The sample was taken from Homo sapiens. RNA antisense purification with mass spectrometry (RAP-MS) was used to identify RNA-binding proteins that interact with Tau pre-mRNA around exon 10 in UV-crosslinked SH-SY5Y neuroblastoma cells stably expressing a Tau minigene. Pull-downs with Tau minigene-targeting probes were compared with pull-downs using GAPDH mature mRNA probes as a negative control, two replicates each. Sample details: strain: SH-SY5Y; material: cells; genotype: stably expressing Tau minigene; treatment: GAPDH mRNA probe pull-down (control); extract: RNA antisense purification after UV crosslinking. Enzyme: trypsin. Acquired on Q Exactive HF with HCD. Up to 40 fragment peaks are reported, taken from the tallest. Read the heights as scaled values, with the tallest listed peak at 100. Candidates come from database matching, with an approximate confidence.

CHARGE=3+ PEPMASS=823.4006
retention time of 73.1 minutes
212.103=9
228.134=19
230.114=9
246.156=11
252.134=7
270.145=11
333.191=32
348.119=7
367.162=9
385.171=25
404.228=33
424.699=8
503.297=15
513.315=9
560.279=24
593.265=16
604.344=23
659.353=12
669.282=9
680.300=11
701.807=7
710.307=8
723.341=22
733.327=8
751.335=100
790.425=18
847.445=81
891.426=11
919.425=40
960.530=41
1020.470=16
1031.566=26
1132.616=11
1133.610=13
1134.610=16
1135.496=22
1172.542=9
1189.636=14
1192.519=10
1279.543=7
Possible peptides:
1) TGRYDSAPATDGSGTALGWTVAWK - near certain, 99%
Formula: C109H162N30O36 | Mass error: +1.3 ppm | Explained intensity: 86% | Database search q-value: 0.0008 | Protein: Streptavidin (P22629) | Taxon: Streptomyces avidinii | Neutral mass: 2467.180 Da | Order not shown by the fragments: T1-D5, W23-K24
Matched peaks:
* 212.10 = GTA-H2O internal
* 230.11 = GTA internal
* 252.13 = PAT-H2O internal
* 270.15 = PAT internal
* 333.19 = y_2
* 367.16 = b_7-H2O++
* 385.17 = PATD internal
* 404.23 = y_3
* 424.70 = b_8++
* 503.30 = y_4
* 593.27 = b_5
* 604.34 = y_5
* 680.30 = b_6
* 710.31 = b_15-H2O++
* 723.34 = a_7
* 733.33 = b_7-H2O
* 751.34 = b_7
* 790.43 = y_6
* 847.45 = y_7
* 891.43 = a_9
* 919.43 = b_9
* 960.53 = y_8
* 1020.47 = b_10
* 1031.57 = y_9
* 1132.62 = y_10
* 1133.61 = y_10 13C
* 1134.61 = y_10 13C2
* 1135.50 = b_11
* 1189.64 = y_11
* 1192.52 = b_12
* 1279.54 = b_13